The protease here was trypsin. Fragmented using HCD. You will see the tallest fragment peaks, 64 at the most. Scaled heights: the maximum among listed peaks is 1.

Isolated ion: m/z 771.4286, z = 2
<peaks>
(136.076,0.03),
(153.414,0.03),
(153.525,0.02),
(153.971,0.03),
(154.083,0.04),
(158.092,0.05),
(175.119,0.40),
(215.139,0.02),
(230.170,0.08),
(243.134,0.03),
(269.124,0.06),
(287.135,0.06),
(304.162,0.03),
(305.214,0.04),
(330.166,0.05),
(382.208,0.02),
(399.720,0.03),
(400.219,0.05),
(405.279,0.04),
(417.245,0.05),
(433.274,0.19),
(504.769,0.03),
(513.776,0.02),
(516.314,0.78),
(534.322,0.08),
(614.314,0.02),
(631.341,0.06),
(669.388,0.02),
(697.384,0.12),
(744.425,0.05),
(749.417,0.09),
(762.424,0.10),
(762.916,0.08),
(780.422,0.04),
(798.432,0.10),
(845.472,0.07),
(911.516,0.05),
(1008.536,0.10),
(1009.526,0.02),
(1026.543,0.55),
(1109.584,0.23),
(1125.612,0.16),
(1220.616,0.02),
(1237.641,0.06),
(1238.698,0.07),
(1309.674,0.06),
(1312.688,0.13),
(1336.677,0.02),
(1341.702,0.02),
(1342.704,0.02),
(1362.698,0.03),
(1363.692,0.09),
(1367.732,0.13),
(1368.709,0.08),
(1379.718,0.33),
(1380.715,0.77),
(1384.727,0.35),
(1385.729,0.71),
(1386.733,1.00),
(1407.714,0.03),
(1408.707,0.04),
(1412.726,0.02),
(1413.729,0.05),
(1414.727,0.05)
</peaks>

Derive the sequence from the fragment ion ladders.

The 2+ precursor ion, m/z 771.4286, has neutral mass 1540.843 Da.

y series, read from the C-terminus, beginning at water plus a proton (19.018):
y1 175.119: +156.101 = R
y2 304.162: +129.043 = E
y3 417.245: +113.083 = L/I
y4 516.314: +99.069 = V
y5 631.341: +115.027 = D
y6 744.425: +113.084 = L/I
y7 845.472: +101.047 = T
y8 1008.536: +163.064 = Y
y9 1109.584: +101.048 = T
From the last y ion to the whole peptide (MH+): 432.27 = Q with the terminal +304.21

b series, N-terminal end first, starting from the mass of a proton (1.007):
b1 433.274: +432.267 = Q with the terminal +304.21
b2 534.322: +101.048 = T
b3 697.384: +163.062 = Y
b4 798.432: +101.048 = T
b5 911.516: +113.084 = L/I
b6 1026.543: +115.027 = D
b7 1125.612: +99.069 = V
b8 1238.698: +113.086 = L/I
b9 1367.732: +129.034 = E
Remaining mass between the last b ion and MH+ - H2O: 156.11 = R

Result: [TMTpro]-QTYTLDVLER, 1540.842 Da (calculated). Caveat: nothing in these steps tells L from I.

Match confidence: very strong
Ions assigned: Imm-Y at 136.08, y1-NH3 at 158.09, y1 at 175.12, int. TL at 215.14, int. LE at 243.13, y2-NH3 at 287.14, y2 at 304.16, intact tag at 305.21, int. TLD at 330.17, y3-NH3 at 400.22, a1 at 405.28, y3 at 417.25, b1 at 433.27, y8 2+ at 504.77, y4 at 516.31, b2 at 534.32, y5-NH3 at 614.31, y5 at 631.34, a3 at 669.39, b3 at 697.38, y6 at 744.43, p-H2O 2+ at 762.42, p-NH3 2+ at 762.92, b4-H2O at 780.42, b4 at 798.43, y7 at 845.47, b5 at 911.52, y8 at 1008.54, b6 at 1026.54, y9 at 1109.58, b7 at 1125.61, b8 at 1238.70, b9 at 1367.73